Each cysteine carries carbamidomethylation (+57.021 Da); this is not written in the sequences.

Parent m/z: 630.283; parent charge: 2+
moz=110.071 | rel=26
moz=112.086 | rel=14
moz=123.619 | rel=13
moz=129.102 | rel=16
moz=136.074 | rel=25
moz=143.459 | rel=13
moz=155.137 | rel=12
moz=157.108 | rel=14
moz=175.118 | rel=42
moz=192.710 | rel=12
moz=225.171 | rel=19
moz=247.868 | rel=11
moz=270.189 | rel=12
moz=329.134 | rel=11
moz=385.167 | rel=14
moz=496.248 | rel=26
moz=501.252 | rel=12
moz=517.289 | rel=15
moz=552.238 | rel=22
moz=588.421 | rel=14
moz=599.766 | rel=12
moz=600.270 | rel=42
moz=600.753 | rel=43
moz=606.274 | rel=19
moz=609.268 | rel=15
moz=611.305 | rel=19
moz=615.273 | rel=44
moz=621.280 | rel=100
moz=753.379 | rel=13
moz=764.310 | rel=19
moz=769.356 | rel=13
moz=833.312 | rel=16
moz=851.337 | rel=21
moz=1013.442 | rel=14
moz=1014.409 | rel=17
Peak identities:
| m/z | ion |
|---|---|
| 175.118 | y1 +R |
| 496.248 | y4 +SYA |
| 552.238 | y9^2+ |
| 270.189 | b2 +RL |
| 611.305 | b5 +PED |
| 764.310 | b6 +E(+23.96) |
| 851.337 | b7 +S |
| 1014.409 | b8 +Y |
| 157.108 | y1-H2O |
| 621.280 | precursor-H2O^2+ |
| 112.086 | imm R-NH3 |
| 136.074 | imm Y |
Possible peptides:
1. RLPEDESYAR + an aluminium ion in place of three protons (+23.958 Da) (site open) (prob. 0.90)
Protein: Cytochrome b-c1 complex subunit 7, mitochondrial (QCR7, P00128) | Organism: Saccharomyces cerevisiae | Precursor neutral mass: 1258.551 Da

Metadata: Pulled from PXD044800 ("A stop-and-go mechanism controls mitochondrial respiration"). Species: Saccharomyces cerevisiae. The study asks how assembly of respiratory complex IV and ATP synthase (complex V) is coordinated in yeast mitochondria, identifying the protein Mra1 as a brake on complex IV assembly. Mitochondria from wild-type and knockout yeast were analysed by complexome profiling (blue-native gel slices) and by differential label-free proteomics of triplicate mitochondrial preparations. Conditions of this sample: material: mitochondria. Proteins were digested with trypsin. Instrument = Orbitrap Exploris 480.